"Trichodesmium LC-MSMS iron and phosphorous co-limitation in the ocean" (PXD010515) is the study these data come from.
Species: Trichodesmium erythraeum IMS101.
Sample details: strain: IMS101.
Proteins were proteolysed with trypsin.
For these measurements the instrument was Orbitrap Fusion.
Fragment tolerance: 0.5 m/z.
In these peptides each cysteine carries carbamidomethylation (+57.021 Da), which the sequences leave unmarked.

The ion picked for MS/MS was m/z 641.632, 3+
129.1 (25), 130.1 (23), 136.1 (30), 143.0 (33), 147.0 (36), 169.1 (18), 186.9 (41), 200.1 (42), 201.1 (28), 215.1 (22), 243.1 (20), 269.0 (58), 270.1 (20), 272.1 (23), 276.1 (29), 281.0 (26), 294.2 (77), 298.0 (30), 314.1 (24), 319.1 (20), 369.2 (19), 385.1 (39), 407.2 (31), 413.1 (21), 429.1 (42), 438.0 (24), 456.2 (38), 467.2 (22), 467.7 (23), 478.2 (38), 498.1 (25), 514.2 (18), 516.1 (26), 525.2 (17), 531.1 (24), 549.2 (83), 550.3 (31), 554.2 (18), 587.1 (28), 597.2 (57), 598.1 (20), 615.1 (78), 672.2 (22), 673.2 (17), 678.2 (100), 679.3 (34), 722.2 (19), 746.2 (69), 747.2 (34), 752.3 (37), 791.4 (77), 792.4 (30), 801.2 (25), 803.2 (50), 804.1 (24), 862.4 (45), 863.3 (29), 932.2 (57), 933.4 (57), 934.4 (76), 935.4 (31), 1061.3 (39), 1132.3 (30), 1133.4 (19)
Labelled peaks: y6 at 678.2; y5 at 549.2; b5 at 615.1; y7 at 791.4; y2 at 294.2; b6 at 746.2; b2 at 269.0; b8 at 932.2; b7 at 803.2; y8 at 862.4; b3 at 429.1; b9 at 1061.3; y4 at 478.2; y1 at 147.0; b6 M+1 at 747.2; y6 M+1 at 679.3; y5 M+1 at 550.3; y3 at 407.2; y7 M+1 at 792.4; b10 at 1132.3; y8 M+1 at 863.3; y2-H2O at 276.1; a5 at 587.1; b4 at 516.1; b4-H2O at 498.1; y1-H2O at 129.1; b9++ at 531.1; b7 M+1 at 804.1; b3++ at 215.1; b8++ at 467.2; b10 M+1 at 1133.4
Proposed sequence: MHCSVMGEEALEAAIFK
Match confidence: 0.99
PTMs: only the fixed ones | Formula: C82H131N21O26S3 | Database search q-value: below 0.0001 | Protein match: Nitrogen fixation protein NifU (Tery_4135, Q10X81) | Protein positions: 109-125 | Precursor neutral mass: 1921.874 Da